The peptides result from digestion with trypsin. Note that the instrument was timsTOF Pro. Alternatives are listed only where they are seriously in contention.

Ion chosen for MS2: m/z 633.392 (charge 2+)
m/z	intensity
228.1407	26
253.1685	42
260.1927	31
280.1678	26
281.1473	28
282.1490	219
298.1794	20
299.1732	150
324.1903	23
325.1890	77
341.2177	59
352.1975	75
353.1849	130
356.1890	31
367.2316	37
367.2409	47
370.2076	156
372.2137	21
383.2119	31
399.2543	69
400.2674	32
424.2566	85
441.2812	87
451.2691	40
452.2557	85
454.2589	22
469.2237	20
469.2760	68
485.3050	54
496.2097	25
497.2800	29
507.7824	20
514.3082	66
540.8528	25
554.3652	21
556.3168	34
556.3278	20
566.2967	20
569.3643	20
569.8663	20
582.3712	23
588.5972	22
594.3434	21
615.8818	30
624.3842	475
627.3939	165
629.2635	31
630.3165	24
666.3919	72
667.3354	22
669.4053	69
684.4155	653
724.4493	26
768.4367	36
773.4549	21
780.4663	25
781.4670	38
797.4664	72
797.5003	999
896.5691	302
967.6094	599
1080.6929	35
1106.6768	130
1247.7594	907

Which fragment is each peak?
y3 (400.2674), y4 (514.3082), y5 (627.3939), y6 (684.4155), y7 (797.5003), y7++ (399.2543), y8 (896.5691), y9 (967.6094), y10 (1080.6929), y10++ (540.8528), y11++ (569.3643), b3 (299.1732), b4 (370.2076), b5 (469.2760), b6 (582.3712), y4-NH3 (497.2800), y7-NH3 (780.4663), b3-NH3 (282.1490), b4-H2O (352.1975), b4-NH3 (353.1849), b5-H2O (451.2691), b5-NH3 (452.2557), a5 (441.2812), a6 (554.3652), precursor-H2O++ (624.3842), internal GIAV (341.2177), y11++ 13C (569.8663)

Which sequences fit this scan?
1. QGIAVLGLNRPK, probability 0.99

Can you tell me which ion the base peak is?
m/z 797.5003 is labelled y7, which refers to the last 7 residues (LGLNRPK), charge 1+.

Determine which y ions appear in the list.
y3, y4, y5, y6, y7, y8, y9, y10 and y11.

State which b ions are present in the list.
b3, b4, b5 and b6.